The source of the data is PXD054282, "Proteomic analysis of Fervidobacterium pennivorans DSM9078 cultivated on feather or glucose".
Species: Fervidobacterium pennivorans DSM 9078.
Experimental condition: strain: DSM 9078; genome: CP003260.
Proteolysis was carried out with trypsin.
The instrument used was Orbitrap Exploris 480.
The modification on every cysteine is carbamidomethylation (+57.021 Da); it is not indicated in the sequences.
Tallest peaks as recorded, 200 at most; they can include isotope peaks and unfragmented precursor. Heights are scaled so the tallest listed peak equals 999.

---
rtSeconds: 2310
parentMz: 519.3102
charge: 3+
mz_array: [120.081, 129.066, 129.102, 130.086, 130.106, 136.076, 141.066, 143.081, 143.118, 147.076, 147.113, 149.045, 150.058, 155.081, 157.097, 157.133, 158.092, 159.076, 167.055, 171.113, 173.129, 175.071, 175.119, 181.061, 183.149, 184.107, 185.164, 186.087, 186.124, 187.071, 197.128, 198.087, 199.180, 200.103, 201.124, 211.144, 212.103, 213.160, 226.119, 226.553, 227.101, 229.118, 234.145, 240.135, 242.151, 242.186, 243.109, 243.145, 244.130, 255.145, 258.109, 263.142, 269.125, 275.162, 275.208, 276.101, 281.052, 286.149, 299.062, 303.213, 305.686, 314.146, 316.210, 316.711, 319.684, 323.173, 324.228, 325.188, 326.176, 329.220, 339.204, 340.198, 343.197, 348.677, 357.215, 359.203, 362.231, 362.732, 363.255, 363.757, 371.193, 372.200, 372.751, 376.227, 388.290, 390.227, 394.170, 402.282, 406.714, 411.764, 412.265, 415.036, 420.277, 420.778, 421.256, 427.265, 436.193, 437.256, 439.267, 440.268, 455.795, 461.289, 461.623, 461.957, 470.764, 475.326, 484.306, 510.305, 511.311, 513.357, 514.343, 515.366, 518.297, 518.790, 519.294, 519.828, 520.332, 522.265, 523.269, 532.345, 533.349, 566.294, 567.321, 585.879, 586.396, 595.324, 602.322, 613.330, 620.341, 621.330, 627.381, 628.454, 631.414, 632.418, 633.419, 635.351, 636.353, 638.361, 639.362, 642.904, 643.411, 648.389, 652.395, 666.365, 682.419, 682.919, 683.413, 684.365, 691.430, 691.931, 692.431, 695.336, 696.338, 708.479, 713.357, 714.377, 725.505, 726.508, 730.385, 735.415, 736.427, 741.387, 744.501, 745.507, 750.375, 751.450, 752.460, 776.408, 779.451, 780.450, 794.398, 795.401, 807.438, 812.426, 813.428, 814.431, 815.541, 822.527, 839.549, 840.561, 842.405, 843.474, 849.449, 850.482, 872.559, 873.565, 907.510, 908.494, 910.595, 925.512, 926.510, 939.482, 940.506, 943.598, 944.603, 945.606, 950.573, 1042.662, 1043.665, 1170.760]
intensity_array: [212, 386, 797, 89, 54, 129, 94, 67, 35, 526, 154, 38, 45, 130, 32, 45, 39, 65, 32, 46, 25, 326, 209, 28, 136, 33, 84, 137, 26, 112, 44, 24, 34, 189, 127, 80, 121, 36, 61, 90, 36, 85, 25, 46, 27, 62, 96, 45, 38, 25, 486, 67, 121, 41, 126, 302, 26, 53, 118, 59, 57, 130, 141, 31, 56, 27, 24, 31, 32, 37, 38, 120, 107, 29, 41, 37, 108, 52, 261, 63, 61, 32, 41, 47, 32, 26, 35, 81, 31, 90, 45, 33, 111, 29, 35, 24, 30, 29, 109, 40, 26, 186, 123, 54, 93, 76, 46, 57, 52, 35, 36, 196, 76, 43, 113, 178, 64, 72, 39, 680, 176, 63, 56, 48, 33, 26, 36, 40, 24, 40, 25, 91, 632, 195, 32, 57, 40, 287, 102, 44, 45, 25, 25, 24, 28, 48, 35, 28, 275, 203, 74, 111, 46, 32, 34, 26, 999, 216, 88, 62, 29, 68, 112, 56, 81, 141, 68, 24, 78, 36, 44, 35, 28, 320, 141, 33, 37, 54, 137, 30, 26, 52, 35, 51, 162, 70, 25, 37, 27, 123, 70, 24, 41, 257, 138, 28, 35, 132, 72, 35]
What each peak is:
- 147.11: y1
- 275.21: y2
- 388.29: y3
- 475.33: y4
- 532.35: y5
- 631.41: y6
- 316.21: y6++
- 744.50: y7
- 372.75: y7++
- 815.54: y8
- 872.56: y9
- 943.60: y10
- 1042.66: y11
- 1170.76: y12
- 585.88: y12++
- 642.90: y13++
- 691.43: y14++
- 461.29: y14+++
- 175.07: b2
- 613.33: b6
- 684.37: b7
- 741.39: b8
- 812.43: b9
- 406.71: b9++
- 925.51: b10
- 129.10: y1-H2O
- 130.09: y1-NH3
- 682.42: y14-H2O++
- 682.92: y14-NH3++
- 595.32: b6-H2O
- 147.08: a2
- 244.13: a3
- 200.10: int AGA
- 242.15: int GAI
- 329.22: int SLK
- 340.20: int PNK
- 357.22: int IVGS
- 439.27: int PNKV
- 510.31: int PNKVA
- 567.32: int PNKVAG
- 130.11: y1-H2O 13C
- 316.71: y6++ 13C
- 440.27: int PNKV 13C
- 461.62: y14+++ 13C
- 461.96: y14+++ 13C2
- 533.35: y5 13C
- 632.42: y6 13C
- 633.42: y6 13C2
- 643.41: y13++ 13C
- 691.93: y14++ 13C
- 692.43: y14++ 13C2
- 745.51: y7 13C
- 813.43: b9 13C
- 814.43: b9 13C2
- 873.57: y9 13C
- 926.51: b10 13C
- 944.60: y10 13C
- 945.61: y10 13C2
- 1043.67: y11 13C
Peptide call: SSPNKVAGAIVGSLKK
Confidence in the match: 0.99
Other contenders: none
Modifications: none; Precursor mass error: -0.4 ppm; Matched intensity: 42%; Observed mass: 1554.909 Da; Residues whose order the peaks leave open: none
Probable second peptide in the scan: GEVDIYSPR, 2+, precursor 518.26. Ions: y1 175.12, b2 187.07, y3 359.20, y4 522.27, y5 635.35, y6 750.38, y7 849.45